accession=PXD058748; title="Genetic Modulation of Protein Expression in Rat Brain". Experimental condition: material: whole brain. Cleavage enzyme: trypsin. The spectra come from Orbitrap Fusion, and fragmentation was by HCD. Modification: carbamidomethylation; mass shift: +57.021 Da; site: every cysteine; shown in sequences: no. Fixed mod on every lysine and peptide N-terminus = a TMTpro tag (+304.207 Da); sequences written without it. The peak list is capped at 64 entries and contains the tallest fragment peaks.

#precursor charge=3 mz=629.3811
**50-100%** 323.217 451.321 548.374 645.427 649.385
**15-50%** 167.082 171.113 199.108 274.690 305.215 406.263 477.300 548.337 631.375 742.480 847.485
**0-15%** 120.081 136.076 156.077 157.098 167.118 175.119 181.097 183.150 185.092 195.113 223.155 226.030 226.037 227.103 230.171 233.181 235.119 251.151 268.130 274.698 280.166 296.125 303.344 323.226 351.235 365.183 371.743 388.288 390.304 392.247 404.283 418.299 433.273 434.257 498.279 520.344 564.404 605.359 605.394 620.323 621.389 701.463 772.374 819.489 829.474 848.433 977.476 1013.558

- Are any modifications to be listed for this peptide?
  No, there is none to report.

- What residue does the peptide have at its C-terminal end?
  Residue: lysine (K).

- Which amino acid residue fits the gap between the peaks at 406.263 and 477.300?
  Gap 71.037: alanine (A), residue mass 71.037.

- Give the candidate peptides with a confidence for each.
  TAATPTPSLPPPK
How sure: confident
Other contenders: none

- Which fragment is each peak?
  451.32 -> y1, 548.37 -> y2, 274.69 -> y2++, 645.43 -> y3, 323.22 -> y3++, 742.48 -> y4, 371.74 -> y4++, 406.26 -> b1, 477.30 -> b2, 548.34 -> b3, 649.39 -> b4, 847.49 -> b6, 631.38 -> b4-H2O, 829.47 -> b6-H2O, 1013.56 -> b8-H2O, 520.34 -> a3, 621.39 -> a4, 819.49 -> a6, 157.10 -> internal PS-CO, 167.08 -> internal PS-H2O, 167.12 -> internal PP-CO, 171.11 -> internal TP-CO, 181.10 -> internal TP-H2O, 185.09 -> internal PS, 195.11 -> internal PP, 199.11 -> internal TP, 305.22 -> tag ion

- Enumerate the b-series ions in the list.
  b1, b2, b3, b4 and b6.

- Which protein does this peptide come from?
  Multiple C2 and transmembrane domain-containing protein 1 (Mctp1, D4ABL6), residues 49 to 61.

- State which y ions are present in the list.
  y1, y2, y3 and y4.

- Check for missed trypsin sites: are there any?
  Missed cleavages: none.